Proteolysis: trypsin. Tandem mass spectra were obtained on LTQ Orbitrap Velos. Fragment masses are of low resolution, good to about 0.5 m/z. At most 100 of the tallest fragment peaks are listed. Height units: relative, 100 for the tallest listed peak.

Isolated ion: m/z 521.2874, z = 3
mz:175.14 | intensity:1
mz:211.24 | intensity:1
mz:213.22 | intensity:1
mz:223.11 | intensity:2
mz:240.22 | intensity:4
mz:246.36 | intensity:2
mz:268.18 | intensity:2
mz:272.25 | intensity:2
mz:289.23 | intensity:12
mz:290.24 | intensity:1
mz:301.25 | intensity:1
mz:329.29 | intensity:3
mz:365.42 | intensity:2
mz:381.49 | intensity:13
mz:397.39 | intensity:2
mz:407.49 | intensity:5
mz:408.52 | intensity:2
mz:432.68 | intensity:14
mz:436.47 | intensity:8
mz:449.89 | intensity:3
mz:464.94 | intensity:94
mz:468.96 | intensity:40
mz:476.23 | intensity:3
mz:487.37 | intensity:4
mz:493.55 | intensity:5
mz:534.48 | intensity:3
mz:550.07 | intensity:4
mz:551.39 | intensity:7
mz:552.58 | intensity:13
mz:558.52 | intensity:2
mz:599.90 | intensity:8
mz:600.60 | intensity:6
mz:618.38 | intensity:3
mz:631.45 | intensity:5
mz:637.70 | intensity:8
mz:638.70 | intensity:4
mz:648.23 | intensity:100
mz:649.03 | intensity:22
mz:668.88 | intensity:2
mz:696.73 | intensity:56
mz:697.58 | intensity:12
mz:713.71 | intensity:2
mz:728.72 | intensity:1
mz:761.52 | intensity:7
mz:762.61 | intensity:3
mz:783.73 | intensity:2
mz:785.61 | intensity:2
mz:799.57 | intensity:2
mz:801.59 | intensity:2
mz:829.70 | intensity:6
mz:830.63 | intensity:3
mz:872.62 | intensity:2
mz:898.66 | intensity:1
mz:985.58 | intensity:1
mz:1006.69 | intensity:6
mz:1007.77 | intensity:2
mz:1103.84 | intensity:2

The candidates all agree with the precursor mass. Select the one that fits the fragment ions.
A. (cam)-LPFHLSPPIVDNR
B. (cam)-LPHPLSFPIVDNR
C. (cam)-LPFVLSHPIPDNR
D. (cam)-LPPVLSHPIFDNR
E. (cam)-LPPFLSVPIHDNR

D fits best. Matched b and y ions per candidate: 8 for A, 7 for B, 6 for C, 16 for D and 8 for E.

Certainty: 85%
Annotation: y2 at 289.23, y4 at 551.39, y6 at 761.52, y6++ at 381.49, y8 at 985.58, y8++ at 493.55, y9++ at 550.07, y11++ at 648.23, y11+++ at 432.68, y12++ at 696.73, y12+++ at 464.94, b7 at 801.59, b11++ at 637.70, y2-NH3 at 272.25, a2 at 240.22, y6 M+1 at 762.61